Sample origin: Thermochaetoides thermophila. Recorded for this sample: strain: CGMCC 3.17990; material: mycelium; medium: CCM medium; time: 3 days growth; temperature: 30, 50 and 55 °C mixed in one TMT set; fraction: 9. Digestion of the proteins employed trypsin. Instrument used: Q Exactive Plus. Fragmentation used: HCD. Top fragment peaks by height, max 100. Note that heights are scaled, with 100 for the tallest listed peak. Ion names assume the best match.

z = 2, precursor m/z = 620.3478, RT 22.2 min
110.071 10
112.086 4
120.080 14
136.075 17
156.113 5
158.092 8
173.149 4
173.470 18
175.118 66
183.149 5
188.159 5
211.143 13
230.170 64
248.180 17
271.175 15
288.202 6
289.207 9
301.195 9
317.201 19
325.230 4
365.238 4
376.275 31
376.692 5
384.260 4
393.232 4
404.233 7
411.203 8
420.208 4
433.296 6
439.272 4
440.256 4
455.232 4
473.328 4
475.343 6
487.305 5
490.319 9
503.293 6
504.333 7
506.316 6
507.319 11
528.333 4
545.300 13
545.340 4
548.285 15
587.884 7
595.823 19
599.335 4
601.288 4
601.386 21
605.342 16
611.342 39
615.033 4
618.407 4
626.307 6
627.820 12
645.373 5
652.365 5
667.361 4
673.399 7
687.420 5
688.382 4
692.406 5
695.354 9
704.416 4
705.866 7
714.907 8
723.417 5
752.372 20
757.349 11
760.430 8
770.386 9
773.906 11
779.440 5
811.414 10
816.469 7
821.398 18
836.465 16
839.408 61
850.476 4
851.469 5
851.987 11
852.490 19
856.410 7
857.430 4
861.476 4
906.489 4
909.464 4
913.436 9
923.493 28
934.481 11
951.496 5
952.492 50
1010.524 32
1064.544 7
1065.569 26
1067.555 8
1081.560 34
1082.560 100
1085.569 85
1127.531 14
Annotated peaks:
* 175.118 = y1+ +R
* 288.202 = y2+ +L
* 545.340 = y5+ +GSL
* 692.406 = y6+ +F
* 779.440 = y7+ +S
* 836.465 = y8+ +G
* 923.493 = y9+ +S
* 317.201 = b1+ +(tmt)-S
* 404.233 = b2+ +S
* 548.285 = b4+ +GS
* 695.354 = b5+ +F
* 752.372 = b6+ +G
* 839.408 = b7+ +S
* 952.492 = b8+ +L
* 1065.569 = b9+ +L
* 158.092 = y1-NH3+
* 271.175 = y2-NH3+
* 384.260 = y3-NH3+
* 821.398 = b7-H2O+
* 934.481 = b8-H2O+
* 289.207 = a1+
* 667.361 = a5+
* 811.414 = a7+
* 611.342 = prec-H2O++
* 112.086 = imm(R-NH3)
* 120.080 = imm(F)
* 230.170 = tag ion
Sequences that fit:
* (tmt)-SSGSFGSLLR (99%)
Modifications: a TMT 6/10/11-plex tag on the N-terminus; Formula: C51[13C]4H91N14[15N]O17; Theoretical neutral mass: 1238.6822 Da; Error: -0.9 ppm; Matched intensity: 40%; Species: Chaetomium thermophilum